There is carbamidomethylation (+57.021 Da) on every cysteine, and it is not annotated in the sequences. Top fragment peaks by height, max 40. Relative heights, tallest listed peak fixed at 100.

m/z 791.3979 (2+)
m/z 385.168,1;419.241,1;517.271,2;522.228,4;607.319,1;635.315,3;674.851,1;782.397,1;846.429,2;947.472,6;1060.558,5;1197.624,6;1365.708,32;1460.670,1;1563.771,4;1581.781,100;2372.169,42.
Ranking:
  SEPAHLTSIEEVNR, fairly high, 90%
PTMs: none
Formula: C66H108N20O25
Bonds covered: 6 of 13
Neutral mass: 1580.781 Da
Residues the ladder does not order: S1-E2, P3-A4, S8-E10, E11-R14
Ions assigned:
m/z 385.168: b4
m/z 419.241: int(PAHL)
m/z 517.271: y4
m/z 522.228: b5
m/z 607.319: a6
m/z 635.315: b6
m/z 674.851: y12-NH3++
m/z 782.397: parent-H2O++
m/z 846.429: y7
m/z 947.472: y8
m/z 1060.558: y9
m/z 1197.624: y10
m/z 1365.708: y12
m/z 1581.781: parent

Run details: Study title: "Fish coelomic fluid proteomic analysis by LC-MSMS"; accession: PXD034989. Proteins were digested with trypsin. Instrument of acquisition: timsTOF Pro.